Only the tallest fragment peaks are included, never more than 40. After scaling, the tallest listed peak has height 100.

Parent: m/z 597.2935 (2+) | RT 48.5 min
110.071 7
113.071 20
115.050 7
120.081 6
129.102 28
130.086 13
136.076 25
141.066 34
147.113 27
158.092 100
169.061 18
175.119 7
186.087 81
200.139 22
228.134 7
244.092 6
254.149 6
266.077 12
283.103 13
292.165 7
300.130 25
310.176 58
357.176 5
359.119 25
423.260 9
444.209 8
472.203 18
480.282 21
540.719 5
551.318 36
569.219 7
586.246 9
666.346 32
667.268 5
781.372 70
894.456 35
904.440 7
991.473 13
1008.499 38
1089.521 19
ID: NANIDDAGIYK
Probability correct: 99%
Precursor mass error: +0.0 ppm
Bond coverage: 9 of 10
Taxon: Bos taurus
Peptide ends: one end was not made by the enzyme
Peak assignments: [(158.09, "a2"), (186.09, "b2"), (781.37, "y7"), (310.18, "y2"), (1008.50, "y9"), (551.32, "y5"), (894.46, "y8"), (666.35, "y6"), (129.10, "y1-H2O"), (147.11, "y1"), (136.08, "imm Y"), (359.12, "int(DDAG)"), (300.13, "b3"), (200.14, "int(NI-CO)"), (480.28, "y4"), (169.06, "b2-NH3"), (283.10, "b3-NH3"), (991.47, "y9-NH3"), (130.09, "y1-NH3"), (423.26, "y3"), (292.17, "y2-H2O"), (228.13, "int(NI)"), (244.09, "int(DAG)"), (357.18, "int(DAGI)")]

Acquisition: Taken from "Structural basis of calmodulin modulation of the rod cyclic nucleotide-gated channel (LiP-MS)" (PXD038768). The biological source of the sample is Bos taurus. Rod outer segments in LiP buffer, calmodulin titration, 5 min proteinase K or water, boiled, deoxycholate, TCEP/iodoacetamide, trypsin/Lys-C, C18 cleanup; Easy-nLC 1200 C18 120 min gradient, Orbitrap Exploris 480, 41-window DIA; pooled DDA for library. Sample details: material: rod outer segment membranes. Peptides were produced with trypsin as the protease. Mass spectrometer Orbitrap Exploris 480, fragmentation HCD.